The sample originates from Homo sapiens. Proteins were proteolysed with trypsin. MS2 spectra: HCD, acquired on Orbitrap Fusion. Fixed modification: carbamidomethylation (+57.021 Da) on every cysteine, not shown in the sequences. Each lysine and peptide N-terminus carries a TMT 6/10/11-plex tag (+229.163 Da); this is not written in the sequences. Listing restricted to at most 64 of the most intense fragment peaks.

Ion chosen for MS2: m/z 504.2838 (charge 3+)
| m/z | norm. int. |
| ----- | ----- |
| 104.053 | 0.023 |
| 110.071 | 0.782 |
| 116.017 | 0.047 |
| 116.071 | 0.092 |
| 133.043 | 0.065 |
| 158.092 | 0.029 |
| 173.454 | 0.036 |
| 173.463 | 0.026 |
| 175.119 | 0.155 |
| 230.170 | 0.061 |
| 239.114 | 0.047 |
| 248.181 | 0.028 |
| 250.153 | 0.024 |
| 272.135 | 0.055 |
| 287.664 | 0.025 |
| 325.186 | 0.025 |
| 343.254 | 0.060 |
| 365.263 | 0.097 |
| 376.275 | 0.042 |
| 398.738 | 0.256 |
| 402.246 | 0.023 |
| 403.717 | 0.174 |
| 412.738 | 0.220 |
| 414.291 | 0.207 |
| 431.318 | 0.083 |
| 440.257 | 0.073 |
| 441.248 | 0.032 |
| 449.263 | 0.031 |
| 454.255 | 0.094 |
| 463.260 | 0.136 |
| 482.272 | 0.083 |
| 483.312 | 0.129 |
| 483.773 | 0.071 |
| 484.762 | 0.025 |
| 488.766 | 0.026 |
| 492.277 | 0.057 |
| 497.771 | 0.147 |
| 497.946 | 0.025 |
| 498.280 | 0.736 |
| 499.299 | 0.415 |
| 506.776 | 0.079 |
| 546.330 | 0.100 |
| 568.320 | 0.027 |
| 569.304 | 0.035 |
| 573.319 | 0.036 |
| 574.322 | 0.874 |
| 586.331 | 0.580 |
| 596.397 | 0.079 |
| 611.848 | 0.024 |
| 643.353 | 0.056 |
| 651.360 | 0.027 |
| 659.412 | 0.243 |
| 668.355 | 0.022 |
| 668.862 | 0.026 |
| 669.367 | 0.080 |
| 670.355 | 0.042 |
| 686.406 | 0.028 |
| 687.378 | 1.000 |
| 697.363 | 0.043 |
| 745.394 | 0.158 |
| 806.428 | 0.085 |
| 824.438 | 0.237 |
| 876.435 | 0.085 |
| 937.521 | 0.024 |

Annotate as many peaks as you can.
175.12,y1
402.25,y3
499.30,y4
250.15,y4++
586.33,y5
687.38,y6
824.44,y7
937.52,y8
343.25,b1
414.29,b2
574.32,b3
412.74,b5++
463.26,b6++
506.78,b7++
611.85,b9++
668.86,b10++
158.09,y1-NH3
272.14,y2-NH3
482.27,y4-NH3
568.32,y5-H2O
569.30,y5-NH3
669.37,y6-H2O
670.36,y6-NH3
806.43,y7-H2O
403.72,y7-H2O++
454.26,b6-H2O++
497.77,b7-H2O++
546.33,a3
498.28,parent-H2O+++
239.11,internal HT
325.19,internal PLN
110.07,Imm-H
133.04,Imm-C(cam)
230.17,tag ion

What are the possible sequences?
LACIHTSPLNR
Conf.: 99%

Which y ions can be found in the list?
y1, y3, y4, y5, y6, y7 and y8.

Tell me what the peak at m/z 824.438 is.
Ion y7 is the peak at m/z 824.438: the last 7 residues (HTSPLNR), charge 1+.

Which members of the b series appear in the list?
b1, b2, b3, b5, b6, b7, b9 and b10.

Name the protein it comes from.
Sperm acrosome membrane-associated protein 1 (SPACA1, Q9HBV2), residues 136 to 146.